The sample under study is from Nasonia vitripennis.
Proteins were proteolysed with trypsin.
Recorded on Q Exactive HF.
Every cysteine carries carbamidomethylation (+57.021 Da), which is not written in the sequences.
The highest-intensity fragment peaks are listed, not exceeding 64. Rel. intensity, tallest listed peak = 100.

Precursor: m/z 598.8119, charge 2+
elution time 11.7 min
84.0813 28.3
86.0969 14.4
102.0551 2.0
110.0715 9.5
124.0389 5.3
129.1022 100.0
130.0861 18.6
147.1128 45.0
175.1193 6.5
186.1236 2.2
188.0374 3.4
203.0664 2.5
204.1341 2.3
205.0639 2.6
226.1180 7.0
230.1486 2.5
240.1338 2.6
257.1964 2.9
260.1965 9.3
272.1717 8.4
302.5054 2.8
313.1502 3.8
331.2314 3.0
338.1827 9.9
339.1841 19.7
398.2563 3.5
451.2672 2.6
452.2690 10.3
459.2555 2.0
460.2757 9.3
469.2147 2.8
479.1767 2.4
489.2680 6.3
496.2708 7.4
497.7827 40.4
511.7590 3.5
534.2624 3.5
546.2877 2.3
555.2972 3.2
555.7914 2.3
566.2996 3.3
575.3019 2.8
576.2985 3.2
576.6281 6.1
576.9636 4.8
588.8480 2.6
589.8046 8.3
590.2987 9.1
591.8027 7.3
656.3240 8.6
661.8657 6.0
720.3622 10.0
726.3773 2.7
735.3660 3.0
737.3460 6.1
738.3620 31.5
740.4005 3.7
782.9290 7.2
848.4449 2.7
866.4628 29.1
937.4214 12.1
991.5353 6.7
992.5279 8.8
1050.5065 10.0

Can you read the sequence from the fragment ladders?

Given a precursor m/z of 598.8119 and a charge of 2+, the neutral mass equals 1195.609 Da.

In the y series, reading runs from the C-terminus and begins at water plus a proton (19.018):
y1 147.1128: +128.0950 = K
y2 260.1965: +113.0837 = L/I
y3 331.2314: +71.0349 = A
y4 460.2757: +129.0443 = E
y5 575.3019: +115.0262 = D
y6 738.3620: +163.0601 = Y
y7 866.4628: +128.1008 = K
Taking the last y ion from MH+ leaves 330.15 = a gap (residues unknown)

b ions read from the N-terminal end; the starting point is a proton (1.007):
b2 203.0664: +202.0591 = a gap (could be A + M, or D + S, in either order)
b4 459.2555: +256.1891 = tentatively K + K
b6 737.3460: +278.0905 = a gap (could be D + Y, or F + M, or M + M(+15.99), in either order)
b8 937.4214: +200.0754 = a gap (could be A + E, in either order)
b9 1050.5065: +113.0851 = L/I
Step from the final b ion to the whole peptide (MH+ - H2O): 128.10 = K

Joining the ladders at b 203.0664 and y 866.4628: 128.09 = K

The steps fix [gap 202.0591]KKYDEALK, where a mass stands for residues that they leave open. Any L could be I.

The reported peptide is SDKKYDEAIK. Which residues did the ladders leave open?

SD weighs 202.059, for the gap of 202.0591.
Calculated mass 1195.608 Da; observed 1195.609 Da.

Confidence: 0.99
Identified fragments:
y1 +K	147.1128
y2 +I	260.1965
y3 +A	331.2314
y4 +E	460.2757
y5 +D	575.3019
y6 +Y	738.3620
y7 +K	866.4628
y8^2 +K	497.7827
y9^2 +D	555.2972
b2 +SD	203.0664
b4 +KK	459.2555
b6 +YD	737.3460
b8 +EA	937.4214
b8^2	469.2147
b9 +I	1050.5065
y1-H2O	129.1022
y1-NH3	130.0861
y6-H2O	720.3622
y7-H2O	848.4449
y8-NH3^2	489.2680
y9-H2O^2	546.2877
b3-H2O	313.1502
parent-H2O^2	589.8046
parent-NH3^2	590.2987
internal KK	257.1964
internal YDEA	479.1767
imm(K-NH3)	84.0813
imm(L/I)	86.0969
imm(E)	102.0551